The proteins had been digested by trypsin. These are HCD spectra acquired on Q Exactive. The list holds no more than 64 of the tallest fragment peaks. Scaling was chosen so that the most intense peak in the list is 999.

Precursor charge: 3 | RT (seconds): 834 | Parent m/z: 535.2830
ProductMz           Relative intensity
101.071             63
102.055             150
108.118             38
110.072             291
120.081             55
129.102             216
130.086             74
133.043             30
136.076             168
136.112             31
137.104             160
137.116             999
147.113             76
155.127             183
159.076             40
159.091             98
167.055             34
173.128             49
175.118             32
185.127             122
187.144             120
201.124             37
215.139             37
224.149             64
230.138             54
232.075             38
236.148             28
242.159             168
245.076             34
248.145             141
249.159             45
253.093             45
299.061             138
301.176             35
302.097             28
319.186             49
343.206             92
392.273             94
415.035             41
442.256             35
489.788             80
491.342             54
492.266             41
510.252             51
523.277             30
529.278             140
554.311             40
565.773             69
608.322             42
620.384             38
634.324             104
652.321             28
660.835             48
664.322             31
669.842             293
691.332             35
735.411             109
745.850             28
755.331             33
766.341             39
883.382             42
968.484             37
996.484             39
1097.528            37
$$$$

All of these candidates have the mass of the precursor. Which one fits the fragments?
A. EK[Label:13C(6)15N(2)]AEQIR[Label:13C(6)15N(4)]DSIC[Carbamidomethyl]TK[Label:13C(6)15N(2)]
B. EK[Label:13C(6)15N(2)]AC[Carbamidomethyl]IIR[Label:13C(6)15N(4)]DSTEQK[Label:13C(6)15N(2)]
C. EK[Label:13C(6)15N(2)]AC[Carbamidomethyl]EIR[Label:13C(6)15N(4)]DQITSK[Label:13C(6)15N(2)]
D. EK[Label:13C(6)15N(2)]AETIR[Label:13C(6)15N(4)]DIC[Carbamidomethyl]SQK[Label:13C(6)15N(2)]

C, that is, EK[Label:13C(6)15N(2)]AC[Carbamidomethyl]EIR[Label:13C(6)15N(4)]DQITSK[Label:13C(6)15N(2)]. Matching b and y ions: 3 for A, 4 for B, 7 for C and 3 for D.

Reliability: 0.99
Peaks accounted for: 155.127: y1, 242.159: y2, 343.206: y3, 489.788: y8^2+, 554.311: y9^2+, 634.324: y10^2+, 669.842: y11^2+, 492.266: y12^3+, 137.116: y1-18, 224.149: y2-18, 660.835: y11-18^2+, 248.145: b2-18, 319.186: b3-18, 565.773: b9-18^2+, 102.055: a1, 529.278: parent-18^3+, 101.071: Imm-Q, 133.043: Imm-C(cam)